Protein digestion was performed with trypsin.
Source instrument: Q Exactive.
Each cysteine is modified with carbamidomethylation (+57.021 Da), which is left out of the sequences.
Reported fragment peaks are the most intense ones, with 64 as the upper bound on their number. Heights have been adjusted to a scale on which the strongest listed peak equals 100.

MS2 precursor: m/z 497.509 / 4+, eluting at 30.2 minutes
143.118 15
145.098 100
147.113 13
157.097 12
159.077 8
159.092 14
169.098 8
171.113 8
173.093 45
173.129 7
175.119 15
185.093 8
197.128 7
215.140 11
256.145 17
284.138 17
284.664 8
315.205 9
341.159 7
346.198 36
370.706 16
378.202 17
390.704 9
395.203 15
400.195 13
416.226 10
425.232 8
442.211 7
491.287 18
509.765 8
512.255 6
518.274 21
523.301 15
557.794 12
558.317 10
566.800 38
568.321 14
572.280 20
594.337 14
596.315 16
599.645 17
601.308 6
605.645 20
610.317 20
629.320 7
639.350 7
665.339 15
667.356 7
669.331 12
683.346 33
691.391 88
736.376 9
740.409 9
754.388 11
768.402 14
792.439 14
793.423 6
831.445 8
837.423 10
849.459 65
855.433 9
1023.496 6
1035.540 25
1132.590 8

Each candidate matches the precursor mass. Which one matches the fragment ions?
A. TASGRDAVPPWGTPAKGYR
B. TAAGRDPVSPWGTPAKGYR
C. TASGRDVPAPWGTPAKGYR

B, namely TAAGRDPVSPWGTPAKGYR.

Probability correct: 0.99
Identified fragments: 175.12 is y1 +R; 395.20 is y3 +GY; 523.30 is y4 +K; 594.34 is y5 +A; 691.39 is y6 +P; 346.20 is y6++; 792.44 is y7 +T; 849.46 is y8 +G; 425.23 is y8++; 1035.54 is y9 +W; 518.27 is y9++; 1132.59 is y10 +P; 566.80 is y10++; 378.20 is y10+++; 610.32 is y11++ +S; 605.65 is y17+++; 173.09 is b2 +TA; 572.28 is b6; 669.33 is b7 +P; 768.40 is b8 +V; 855.43 is b9 +S; 831.45 is y8-H2O; 416.23 is y8-H2O++; 509.77 is y9-NH3++; 557.79 is y10-H2O++; 601.31 is y11-H2O++; 837.42 is b9-H2O; 145.10 is a2; 740.41 is a8; 157.10 is int. SP-CO; 159.08 is int. GT; 169.10 is int. PA; 185.09 is int. SP; 197.13 is int. PV; 256.15 is int. PW-CO; 284.14 is int. PW; 341.16 is int. PWG; 400.20 is int. AGRD; 442.21 is int. PWGT; 159.09 is imm. W